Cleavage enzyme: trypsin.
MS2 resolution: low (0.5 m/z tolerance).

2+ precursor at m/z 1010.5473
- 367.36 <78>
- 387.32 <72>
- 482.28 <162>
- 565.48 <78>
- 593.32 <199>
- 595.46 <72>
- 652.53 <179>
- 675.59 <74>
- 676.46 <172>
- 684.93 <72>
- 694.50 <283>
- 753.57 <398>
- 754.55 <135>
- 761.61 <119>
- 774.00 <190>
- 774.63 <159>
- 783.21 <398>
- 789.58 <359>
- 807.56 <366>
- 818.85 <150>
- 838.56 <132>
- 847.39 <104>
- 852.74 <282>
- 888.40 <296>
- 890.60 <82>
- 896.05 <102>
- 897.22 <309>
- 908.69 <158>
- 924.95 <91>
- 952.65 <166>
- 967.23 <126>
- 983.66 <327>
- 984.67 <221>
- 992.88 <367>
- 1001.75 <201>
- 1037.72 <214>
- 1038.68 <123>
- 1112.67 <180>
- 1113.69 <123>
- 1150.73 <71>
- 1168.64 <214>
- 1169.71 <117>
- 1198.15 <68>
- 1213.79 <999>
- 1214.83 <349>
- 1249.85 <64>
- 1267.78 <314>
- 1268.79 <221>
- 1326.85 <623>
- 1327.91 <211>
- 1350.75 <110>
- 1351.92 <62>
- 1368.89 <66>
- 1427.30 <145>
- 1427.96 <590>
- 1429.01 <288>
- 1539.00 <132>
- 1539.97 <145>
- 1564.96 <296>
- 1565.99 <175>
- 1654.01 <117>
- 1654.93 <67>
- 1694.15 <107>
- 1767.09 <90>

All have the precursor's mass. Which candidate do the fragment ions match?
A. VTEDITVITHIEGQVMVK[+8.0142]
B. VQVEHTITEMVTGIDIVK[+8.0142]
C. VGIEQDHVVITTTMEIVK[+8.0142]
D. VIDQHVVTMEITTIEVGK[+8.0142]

B fits best.

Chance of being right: 0.99
Identified fragments: y3 = 367.36; y4 = 482.28; a5 = 565.48; b5 = 593.32; y5 = 595.46; y6 = 652.53; b6-H2O = 676.46; b12^2 = 684.93; b6 = 694.50; y7 = 753.57; y7+i = 754.55; y14-H2O^2 = 774.00; y14^2 = 783.21; b7-H2O = 789.58; b7 = 807.56; y15-H2O^2 = 838.56; y8 = 852.74; b8-H2O = 890.60; y16^2 = 897.22; b8 = 908.69; y9 = 983.66; y9+i = 984.67; p-H2O^2 = 1001.75; b9 = 1037.72; b9+i = 1038.68; y10 = 1112.67; y10+i = 1113.69; b10-H2O = 1150.73; b10 = 1168.64; b10+i = 1169.71; y11 = 1213.79; y11+i = 1214.83; b11-H2O = 1249.85; b11 = 1267.78; b11+i = 1268.79; y12 = 1326.85; y12+i = 1327.91; b12-H2O = 1350.75; b12-H2O+i = 1351.92; b12 = 1368.89; y13 = 1427.96; y13+i = 1429.01; b14 = 1539.00; b14+i = 1539.97; y14 = 1564.96; y14+i = 1565.99; b15 = 1654.01; b15+i = 1654.93; y15 = 1694.15; b16 = 1767.09